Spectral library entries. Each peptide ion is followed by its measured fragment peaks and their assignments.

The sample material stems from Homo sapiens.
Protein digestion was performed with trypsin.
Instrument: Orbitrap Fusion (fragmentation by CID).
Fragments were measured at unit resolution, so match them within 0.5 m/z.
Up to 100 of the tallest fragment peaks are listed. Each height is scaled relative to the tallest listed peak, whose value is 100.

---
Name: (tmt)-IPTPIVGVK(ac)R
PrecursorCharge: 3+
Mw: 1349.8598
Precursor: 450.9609
m_z: [175.25, 185.18, 227.28, 230.25, 241.79, 247.47, 248.32, 251.35, 262.31, 291.39, 297.89, 301.01, 306.09, 310.85, 319.89, 326.26, 333.66, 343.28, 345.26, 346.52, 347.41, 348.02, 352.35, 354.42, 355.94, 359.24, 362.59, 367.46, 369.36, 371.10, 376.49, 384.21, 386.47, 388.61, 391.02, 399.66, 403.87, 405.97, 411.90, 415.02, 417.10, 418.91, 424.30, 425.30, 426.07, 428.46, 430.19, 432.20, 433.34, 435.15, 436.51, 439.41, 440.35, 442.44, 444.48, 472.17, 479.89, 482.16, 483.23, 484.98, 485.77, 489.29, 491.31, 497.24, 498.40, 501.32, 502.36, 503.99, 507.91, 509.54, 512.12, 515.09, 520.82, 523.26, 524.63, 535.45, 541.33, 542.53, 547.01, 548.09, 550.81, 552.94, 577.92, 581.33, 586.09, 589.26, 599.56, 600.36, 601.52, 610.30, 611.29, 626.95, 642.45, 658.33, 713.44, 751.44, 752.45, 771.40, 772.44, 870.42]
intensity: [2, 2, 2, 6, 2, 2, 23, 5, 2, 3, 6, 38, 7, 21, 33, 3, 3, 3, 6, 3, 3, 3, 2, 4, 2, 2, 10, 5, 12, 4, 49, 4, 3, 5, 2, 4, 8, 29, 5, 3, 5, 4, 3, 6, 100, 3, 2, 2, 24, 6, 15, 6, 6, 11, 24, 3, 3, 14, 3, 3, 6, 2, 4, 3, 2, 85, 27, 11, 5, 4, 3, 7, 2, 8, 4, 3, 19, 3, 2, 4, 4, 3, 6, 9, 8, 9, 3, 36, 13, 2, 2, 2, 2, 6, 2, 29, 13, 8, 2, 3]
ion: [null, null, null, null, null, null, null, null, null, null, null, "y5(2+)", null, null, "b4(2+)", null, null, "b1", "y2", null, null, null, null, null, null, null, null, null, null, null, "b5(2+)", null, null, null, null, null, null, "y7(2+)", null, null, null, null, null, null, "b6(2+)", null, null, null, null, null, null, null, null, null, null, null, null, null, null, null, null, null, null, null, null, "y4", "y4+i", "b8(2+)", null, null, null, null, null, "b3-18", null, null, "b3", null, null, null, null, null, null, null, null, "b9(2+)", null, "y5", "y5+i", null, null, null, null, null, "y6", "b5", "b5+i", null, null, null]
Conf.: 99%